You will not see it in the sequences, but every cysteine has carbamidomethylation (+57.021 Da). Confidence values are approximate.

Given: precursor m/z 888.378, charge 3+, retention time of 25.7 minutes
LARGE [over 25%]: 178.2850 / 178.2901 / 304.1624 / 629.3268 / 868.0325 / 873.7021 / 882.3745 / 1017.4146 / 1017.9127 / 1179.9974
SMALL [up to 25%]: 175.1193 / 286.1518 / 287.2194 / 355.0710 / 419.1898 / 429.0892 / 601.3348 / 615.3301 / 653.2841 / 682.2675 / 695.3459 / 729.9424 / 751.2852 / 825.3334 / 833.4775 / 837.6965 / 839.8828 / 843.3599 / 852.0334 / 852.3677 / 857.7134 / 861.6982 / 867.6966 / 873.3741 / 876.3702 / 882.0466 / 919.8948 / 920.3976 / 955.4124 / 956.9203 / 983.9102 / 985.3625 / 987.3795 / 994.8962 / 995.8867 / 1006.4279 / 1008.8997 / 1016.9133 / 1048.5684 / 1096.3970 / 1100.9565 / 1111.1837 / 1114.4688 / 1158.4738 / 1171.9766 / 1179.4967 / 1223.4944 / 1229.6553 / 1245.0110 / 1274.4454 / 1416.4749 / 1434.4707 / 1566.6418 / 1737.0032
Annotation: 175.1193 (y_1+), 304.1624 (y_2+), 419.1898 (y_3+), 629.3268 (y_5+), 825.3334 (y_7+), 985.3625 (y_8+), 1274.4454 (y_10+), 1434.4707 (y_11+), 833.4775 (b_7+), 1229.6553 (b_11+), 615.3301 (b_11++), 695.3459 (b_12++), 839.8828 (b_14++), 919.8948 (b_15++), 1245.0110 (b_21++), 286.1518 (y_2-H2O+), 751.2852 (y_6-NH3+), 1096.3970 (y_9-H2O+), 1008.8997 (b_17-H2O++), 1171.9766 (b_20-NH3++), 882.3745 (parent-H2O+++), 920.3976 (b_15++ isotope)
Suggested sequence: RLNHQAISATHCCECGDPIDER + an aluminium ion in place of three protons (+23.958 Da) (site open)
Probability correct: 0.40

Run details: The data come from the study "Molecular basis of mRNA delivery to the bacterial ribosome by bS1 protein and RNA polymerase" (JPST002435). Source organism: Escherichia coli. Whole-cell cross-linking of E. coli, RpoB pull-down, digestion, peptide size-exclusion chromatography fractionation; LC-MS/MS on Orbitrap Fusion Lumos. Conditions of this sample: fraction: peptide SEC fraction 9. Proteolysis was carried out with trypsin. The spectra come from Orbitrap Fusion Lumos, and fragmentation was by HCD.